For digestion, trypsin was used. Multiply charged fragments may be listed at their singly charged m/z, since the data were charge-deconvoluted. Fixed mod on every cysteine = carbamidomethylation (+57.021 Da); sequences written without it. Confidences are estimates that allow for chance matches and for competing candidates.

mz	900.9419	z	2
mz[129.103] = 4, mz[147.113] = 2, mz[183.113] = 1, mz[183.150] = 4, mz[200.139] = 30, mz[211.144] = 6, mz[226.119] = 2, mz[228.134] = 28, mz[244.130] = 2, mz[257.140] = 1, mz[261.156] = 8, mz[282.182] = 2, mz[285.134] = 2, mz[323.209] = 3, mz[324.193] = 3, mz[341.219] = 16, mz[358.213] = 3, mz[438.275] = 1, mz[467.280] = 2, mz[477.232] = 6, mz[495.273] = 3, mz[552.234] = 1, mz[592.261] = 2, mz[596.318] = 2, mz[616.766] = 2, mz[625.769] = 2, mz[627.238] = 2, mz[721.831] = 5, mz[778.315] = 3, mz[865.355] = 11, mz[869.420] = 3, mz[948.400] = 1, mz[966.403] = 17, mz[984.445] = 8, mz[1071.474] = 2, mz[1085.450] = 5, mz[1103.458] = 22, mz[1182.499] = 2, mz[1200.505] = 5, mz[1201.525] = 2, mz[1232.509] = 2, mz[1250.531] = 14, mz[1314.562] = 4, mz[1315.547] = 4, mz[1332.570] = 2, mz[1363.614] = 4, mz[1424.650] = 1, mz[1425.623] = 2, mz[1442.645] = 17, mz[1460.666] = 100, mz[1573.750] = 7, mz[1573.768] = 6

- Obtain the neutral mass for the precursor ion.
  1799.869 Da [(m/z − 1.00728) × 2].

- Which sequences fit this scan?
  {"NLLPLFHTSGEDSENK": "firm, 99%"}

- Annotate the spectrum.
  129.103 -> y_1-H2O+; 147.113 -> y_1+; 183.150 -> internal-LP-CO; 200.139 -> a_2+; 211.144 -> internal-LP; 228.134 -> b_2+; 244.130 -> y_2-NH3+; 257.140 -> internal-FH-CO; 261.156 -> y_2+; 285.134 -> internal-FH; 323.209 -> b_3-H2O+; 324.193 -> b_3-NH3+; 341.219 -> b_3+; 358.213 -> internal-PLF; 438.275 -> b_4+; 477.232 -> y_4+; 495.273 -> internal-PLFH; 552.234 -> y_10++; 592.261 -> y_5+; 596.318 -> b_11-H2O++; 616.766 -> y_11-H2O++; 625.769 -> y_11++; 721.831 -> y_13-H2O++; 778.315 -> y_7+; 865.355 -> y_8+; 948.400 -> y_9-H2O+; 966.403 -> y_9+; 1085.450 -> y_10-H2O+; 1103.458 -> y_10+; 1232.509 -> y_11-H2O+; 1250.531 -> y_11+; 1363.614 -> y_12+; 1442.645 -> y_13-H2O+; 1460.666 -> y_13+; 1573.750 -> y_14+

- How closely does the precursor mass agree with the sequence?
  Against the calculated m/z of 900.9418, the error is +0.1 ppm.